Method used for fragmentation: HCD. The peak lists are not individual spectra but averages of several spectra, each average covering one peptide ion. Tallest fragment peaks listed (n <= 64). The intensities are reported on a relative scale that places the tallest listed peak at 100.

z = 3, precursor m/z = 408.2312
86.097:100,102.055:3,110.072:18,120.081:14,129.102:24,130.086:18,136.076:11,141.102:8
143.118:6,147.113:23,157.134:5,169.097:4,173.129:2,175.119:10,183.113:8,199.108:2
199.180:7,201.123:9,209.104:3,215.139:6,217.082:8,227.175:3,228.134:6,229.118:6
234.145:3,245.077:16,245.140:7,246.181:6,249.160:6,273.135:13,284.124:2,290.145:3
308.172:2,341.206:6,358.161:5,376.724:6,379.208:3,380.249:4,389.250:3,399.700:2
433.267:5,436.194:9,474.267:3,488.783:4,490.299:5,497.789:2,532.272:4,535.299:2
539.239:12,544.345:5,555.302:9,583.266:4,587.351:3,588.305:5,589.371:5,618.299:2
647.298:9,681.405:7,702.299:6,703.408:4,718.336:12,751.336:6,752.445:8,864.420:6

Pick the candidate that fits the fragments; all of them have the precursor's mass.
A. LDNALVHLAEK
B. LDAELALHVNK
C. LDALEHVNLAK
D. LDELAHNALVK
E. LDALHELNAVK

The answer is LDELAHNALVK, option D.

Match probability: 0.99
Matched peaks: {"86.097": "imm(L/I)", "102.055": "imm(E)", "110.072": "imm(H)", "129.102": "y1-H2O", "130.086": "y1-NH3", "147.113": "y1", "201.123": "a2", "209.104": "int AH", "217.082": "int DE-CO", "229.118": "b2", "245.077": "int DE", "246.181": "y2", "341.206": "y6 2+", "358.161": "b3", "376.724": "y7 2+", "433.267": "y8 2+", "488.783": "y9-H2O 2+", "497.789": "y9 2+", "544.345": "y5", "555.302": "y10 2+", "681.405": "y6", "752.445": "y7", "864.420": "b8"}